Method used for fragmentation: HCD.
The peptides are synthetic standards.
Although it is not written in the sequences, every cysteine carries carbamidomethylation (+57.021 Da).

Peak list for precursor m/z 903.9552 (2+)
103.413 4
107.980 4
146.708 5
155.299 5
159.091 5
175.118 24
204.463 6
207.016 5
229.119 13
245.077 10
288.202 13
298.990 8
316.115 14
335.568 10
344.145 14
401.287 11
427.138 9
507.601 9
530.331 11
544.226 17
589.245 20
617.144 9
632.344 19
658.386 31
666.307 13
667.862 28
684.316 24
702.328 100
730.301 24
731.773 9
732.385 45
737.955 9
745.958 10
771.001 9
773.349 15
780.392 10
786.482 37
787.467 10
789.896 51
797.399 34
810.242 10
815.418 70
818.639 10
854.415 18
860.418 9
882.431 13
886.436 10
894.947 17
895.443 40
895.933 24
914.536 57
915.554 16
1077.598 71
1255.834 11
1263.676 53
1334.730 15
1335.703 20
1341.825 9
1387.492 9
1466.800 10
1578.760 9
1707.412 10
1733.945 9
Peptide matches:
1) VEDEAWYQKQELLR - near certain
Mods: none
Calculated mass: 1805.8948 Da
Precursor error: +0.6 ppm
Intensity explained: 53%
Bond coverage: 13 of 13
Neutral mass: 1805.896 Da
Fragment annotation: y1 at 175.118, y2 at 288.202, y3 at 401.287, y4 at 530.331, y5 at 658.386, y6 at 786.482, y7 at 914.536, y8 at 1077.598, y9 at 1263.676, y9++ at 632.344, y10 at 1334.730, y10++ at 667.862, y11++ at 732.385, y12 at 1578.760, y12++ at 789.896, y13++ at 854.415, b2 at 229.119, b3 at 344.145, b5 at 544.226, b6 at 730.301, p-H2O++ at 894.947, p-NH3++ at 895.443, internal ED at 245.077, internal DEA at 316.115, imm(W) at 159.091